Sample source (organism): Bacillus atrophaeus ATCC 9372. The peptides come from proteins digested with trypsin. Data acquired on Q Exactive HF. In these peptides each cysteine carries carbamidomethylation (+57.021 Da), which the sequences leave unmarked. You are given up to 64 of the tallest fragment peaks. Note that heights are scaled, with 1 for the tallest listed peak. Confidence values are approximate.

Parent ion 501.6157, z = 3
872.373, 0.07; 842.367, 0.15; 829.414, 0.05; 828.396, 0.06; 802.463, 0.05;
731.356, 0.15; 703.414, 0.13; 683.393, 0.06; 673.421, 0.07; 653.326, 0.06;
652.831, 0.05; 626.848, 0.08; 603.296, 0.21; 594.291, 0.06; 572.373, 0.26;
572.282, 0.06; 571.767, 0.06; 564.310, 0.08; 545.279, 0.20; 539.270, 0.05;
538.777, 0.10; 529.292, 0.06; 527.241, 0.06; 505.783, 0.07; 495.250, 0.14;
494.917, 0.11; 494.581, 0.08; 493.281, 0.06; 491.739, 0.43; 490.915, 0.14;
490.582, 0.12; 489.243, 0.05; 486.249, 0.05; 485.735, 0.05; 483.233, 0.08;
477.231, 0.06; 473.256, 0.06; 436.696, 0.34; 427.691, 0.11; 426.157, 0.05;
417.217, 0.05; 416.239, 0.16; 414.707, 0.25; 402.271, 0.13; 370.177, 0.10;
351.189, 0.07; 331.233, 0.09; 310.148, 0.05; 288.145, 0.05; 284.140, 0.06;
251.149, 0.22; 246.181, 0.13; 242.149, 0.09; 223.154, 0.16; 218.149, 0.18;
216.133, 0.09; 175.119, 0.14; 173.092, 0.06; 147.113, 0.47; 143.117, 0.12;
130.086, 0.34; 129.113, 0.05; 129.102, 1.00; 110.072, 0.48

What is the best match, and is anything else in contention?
{"HLIEAHEGKIEVK": "99%"}

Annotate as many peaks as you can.
147.113: y1 +K
246.181: y2 +V
673.421: y6
802.463: y7 +E
505.783: y9^2 +AH
626.848: y11^2 +IE
683.393: y12^2 +L
251.149: b2 +HL
493.281: b4 +IE
564.310: b5 +A
351.189: b6^2 +H
129.102: y1-H2O
130.086: y1-NH3
223.154: a2
110.072: imm(H)

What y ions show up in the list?
y1, y2, y6, y7, y9, y11 and y12.